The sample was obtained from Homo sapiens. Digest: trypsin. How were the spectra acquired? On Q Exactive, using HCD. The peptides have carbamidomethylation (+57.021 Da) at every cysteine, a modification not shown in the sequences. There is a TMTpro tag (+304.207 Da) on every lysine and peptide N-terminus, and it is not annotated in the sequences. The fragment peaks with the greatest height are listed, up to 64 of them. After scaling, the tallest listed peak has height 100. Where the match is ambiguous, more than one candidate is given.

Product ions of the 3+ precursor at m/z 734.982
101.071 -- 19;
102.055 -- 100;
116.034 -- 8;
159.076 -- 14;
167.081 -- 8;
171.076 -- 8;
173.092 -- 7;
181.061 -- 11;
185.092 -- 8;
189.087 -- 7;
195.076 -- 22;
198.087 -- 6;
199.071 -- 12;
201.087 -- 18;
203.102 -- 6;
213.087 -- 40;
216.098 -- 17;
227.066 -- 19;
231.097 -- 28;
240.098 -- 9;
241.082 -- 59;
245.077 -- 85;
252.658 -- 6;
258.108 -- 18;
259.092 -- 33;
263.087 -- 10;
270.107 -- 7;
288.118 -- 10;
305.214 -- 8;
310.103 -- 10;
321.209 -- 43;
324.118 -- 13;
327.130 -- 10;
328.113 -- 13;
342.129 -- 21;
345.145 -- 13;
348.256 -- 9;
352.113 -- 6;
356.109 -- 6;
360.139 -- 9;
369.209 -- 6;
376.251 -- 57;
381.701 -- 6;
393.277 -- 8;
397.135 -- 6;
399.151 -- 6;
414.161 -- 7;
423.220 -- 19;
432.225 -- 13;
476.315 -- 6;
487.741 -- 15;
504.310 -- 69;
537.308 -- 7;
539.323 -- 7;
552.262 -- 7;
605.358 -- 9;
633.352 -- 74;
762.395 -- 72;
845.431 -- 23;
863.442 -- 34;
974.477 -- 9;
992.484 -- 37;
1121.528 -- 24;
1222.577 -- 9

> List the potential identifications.
AQEETEETSSQESAEED - 99%

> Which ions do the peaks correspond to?
imm E = 102.06; y2-H2O = 245.08; b3 = 633.35; b4 = 762.40; b2 = 504.31; internal EE-H2O = 241.08; b1 = 376.25; internal ET-H2O = 213.09; b6 = 992.48; b5 = 863.44; internal EE = 259.09; internal ET = 231.10; b7 = 1121.53; b5-H2O = 845.43; internal EET-H2O = 342.13; imm Q = 101.07; internal AE = 201.09; internal QE = 258.11; internal SQ = 216.10; internal SA = 159.08; y2 = 263.09; internal ESA = 288.12; internal QE-H2O = 240.10; a3 = 605.36; internal EET = 360.14; a1 = 348.26; b8 = 1222.58; b6-H2O = 974.48; internal TS-H2O = 171.08; tag ion = 305.21; y1-H2O = 116.03; internal AE-CO = 173.09; internal ESA-H2O = 270.11; internal TS = 189.09; internal ET-CO = 203.10; internal SQ-H2O = 198.09; a2 = 476.32

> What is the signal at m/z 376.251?
The peak at m/z 376.251 comes from b1, that is, the first residue (A), charge 1+.

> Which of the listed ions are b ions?
b1, b2, b3, b4, b5, b6, b7 and b8.

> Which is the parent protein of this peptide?
High mobility group protein HMGI-C (HMGA2, P52926), residues 93 to 109.

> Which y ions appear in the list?
y2.